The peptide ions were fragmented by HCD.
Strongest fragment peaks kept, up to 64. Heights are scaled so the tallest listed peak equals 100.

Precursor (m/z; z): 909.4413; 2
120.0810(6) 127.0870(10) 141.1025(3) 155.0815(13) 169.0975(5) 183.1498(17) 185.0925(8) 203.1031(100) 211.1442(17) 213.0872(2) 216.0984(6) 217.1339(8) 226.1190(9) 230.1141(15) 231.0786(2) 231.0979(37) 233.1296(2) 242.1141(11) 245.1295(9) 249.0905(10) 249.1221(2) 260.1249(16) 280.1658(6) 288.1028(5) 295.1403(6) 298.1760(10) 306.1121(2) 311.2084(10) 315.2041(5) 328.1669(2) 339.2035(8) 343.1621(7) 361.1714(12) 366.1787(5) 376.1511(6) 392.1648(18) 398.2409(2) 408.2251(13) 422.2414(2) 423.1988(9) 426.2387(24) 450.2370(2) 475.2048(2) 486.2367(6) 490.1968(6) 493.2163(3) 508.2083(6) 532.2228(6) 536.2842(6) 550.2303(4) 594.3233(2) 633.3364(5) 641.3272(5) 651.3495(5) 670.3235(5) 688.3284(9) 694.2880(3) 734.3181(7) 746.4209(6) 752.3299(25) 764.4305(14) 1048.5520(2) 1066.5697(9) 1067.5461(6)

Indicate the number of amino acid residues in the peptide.
18 residues long.

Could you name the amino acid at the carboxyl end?
S (serine).

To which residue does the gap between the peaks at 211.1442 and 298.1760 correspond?
Delta = 87.0318; match: serine (S) (residue mass 87.0320).

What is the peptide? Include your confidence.
PLSQPAGISTNPFM[Oxidation]TGPS, 99%

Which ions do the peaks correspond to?
203.10 y2, 752.33 y7, 426.24 b4, 392.16 internal PFM[Oxidation], 183.15 a2, 211.14 b2, 260.12 y3, 764.43 b8, 155.08 internal GP, 408.23 b4-H2O, 361.17 y4, 242.11 y3-H2O, 249.09 internal M[Oxidation]T, 298.18 b3, 127.09 internal GP-CO, 226.12 internal QP, 1066.57 b11, 245.13 internal PF, 688.33 y7-CH4SO, 339.20 internal PAGI, 185.09 y2-H2O, 217.13 internal PF-CO, 734.32 y7-H2O, 343.16 y4-H2O, 490.20 y5-H2O, 216.10 internal SQ, 508.21 y5, 280.17 b3-H2O, 120.08 imm. F, 746.42 b8-H2O, 169.10 internal PA, 651.35 b7, 288.10 internal M[Oxidation]TG-H2O, 633.34 b7-H2O, 550.23 internal PFM[Oxidation]TG, 493.22 internal PFM[Oxidation]T, 141.10 internal PA-CO, 231.08 internal M[Oxidation]T-H2O, 594.32 b6, 1048.55 b11-H2O, 306.11 internal M[Oxidation]TG, 398.24 a4

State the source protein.
Arf-GAP domain and FG repeat-containing protein 2 (AGFG2, O95081), residues 449 to 466.

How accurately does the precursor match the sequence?
That is an error of +0.8 ppm, since the calculated m/z is 909.4406.

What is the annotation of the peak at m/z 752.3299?
Ion: y7. m/z: 752.3299. Corresponds to the last 7 residues (PFMTGPS), charge 1+.

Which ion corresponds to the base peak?
m/z: 203.1031 | Ion: y2 | Description: the last 2 residues (PS), charge 1+